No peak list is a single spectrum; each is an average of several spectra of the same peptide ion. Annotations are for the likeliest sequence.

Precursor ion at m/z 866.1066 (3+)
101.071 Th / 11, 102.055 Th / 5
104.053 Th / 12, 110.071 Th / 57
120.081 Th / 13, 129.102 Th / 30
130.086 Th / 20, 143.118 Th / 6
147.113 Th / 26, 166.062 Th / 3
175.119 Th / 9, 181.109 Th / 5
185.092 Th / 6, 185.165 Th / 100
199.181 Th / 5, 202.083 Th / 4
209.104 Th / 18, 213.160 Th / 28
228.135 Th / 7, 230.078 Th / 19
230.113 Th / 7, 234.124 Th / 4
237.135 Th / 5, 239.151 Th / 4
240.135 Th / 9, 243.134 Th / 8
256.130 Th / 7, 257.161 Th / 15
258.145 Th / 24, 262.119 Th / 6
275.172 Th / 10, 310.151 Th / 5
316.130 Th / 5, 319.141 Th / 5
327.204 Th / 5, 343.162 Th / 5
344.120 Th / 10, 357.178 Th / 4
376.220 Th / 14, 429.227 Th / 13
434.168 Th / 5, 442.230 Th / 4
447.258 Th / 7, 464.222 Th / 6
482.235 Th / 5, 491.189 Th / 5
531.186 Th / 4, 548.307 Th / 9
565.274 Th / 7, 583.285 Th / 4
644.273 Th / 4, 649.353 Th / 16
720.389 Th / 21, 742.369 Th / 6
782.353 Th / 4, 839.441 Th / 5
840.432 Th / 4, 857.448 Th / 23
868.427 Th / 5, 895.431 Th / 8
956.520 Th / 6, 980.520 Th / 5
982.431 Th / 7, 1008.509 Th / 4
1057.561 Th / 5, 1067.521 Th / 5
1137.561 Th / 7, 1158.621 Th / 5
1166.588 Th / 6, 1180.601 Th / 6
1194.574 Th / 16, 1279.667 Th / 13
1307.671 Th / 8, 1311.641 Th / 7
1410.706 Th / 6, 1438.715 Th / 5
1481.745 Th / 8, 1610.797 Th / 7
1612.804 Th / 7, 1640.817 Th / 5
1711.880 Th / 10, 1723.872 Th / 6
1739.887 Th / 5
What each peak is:
* 147.11 = y(1)+
* 275.17 = y(2)+
* 376.22 = y(3)+
* 447.26 = y(4)+
* 548.31 = y(5)+
* 649.35 = y(6)+
* 720.39 = y(7)+
* 857.45 = y(8)+
* 429.23 = y(8)++
* 956.52 = y(9)+
* 1057.56 = y(10)+
* 1158.62 = y(11)+
* 213.16 = b(2)+
* 327.20 = b(3)+
* 782.35 = b(7)+
* 895.43 = b(8)+
* 1008.51 = b(9)+
* 1137.56 = b(10)+
* 1194.57 = b(11)+
* 1307.67 = b(12)+
* 1438.72 = b(13)+
* 1640.82 = b(15)+
* 1739.89 = b(16)+
* 129.10 = y(1)-H2O+
* 130.09 = y(1)-NH3+
* 257.16 = y(2)-H2O+
* 258.15 = y(2)-NH3+
* 839.44 = y(8)-H2O+
* 840.43 = y(8)-NH3+
* 185.17 = a(2)+
* 980.52 = a(9)+
* 1166.59 = a(11)+
* 1279.67 = a(12)+
* 1410.71 = a(13)+
* 1612.80 = a(15)+
* 1711.88 = a(16)+
* 181.11 = int. HA-CO
* 209.10 = int. HA
* 228.14 = int. IN
* 230.11 = int. TQ
* 234.12 = int. NF-CO
* 237.14 = int. VH
* 243.13 = int. IE
* 262.12 = int. NF
* 310.15 = int. HAT
* 319.14 = int. NFG
* 101.07 = immonium Q
* 102.06 = immonium E
* 104.05 = immonium M
* 110.07 = immonium H
* 120.08 = immonium F
Peptide: VINDNFGIIEGLMTTVHATTATQK, carrying a sodium ion in place of a proton (+21.982 Da) at an undetermined site - near certain
Source protein: Glyceraldehyde-3-phosphate dehydrogenase A (gapA, P0A9B2)
Protein's organism: Escherichia coli

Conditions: Species: Escherichia coli. The technique used to fragment the peptides was HCD.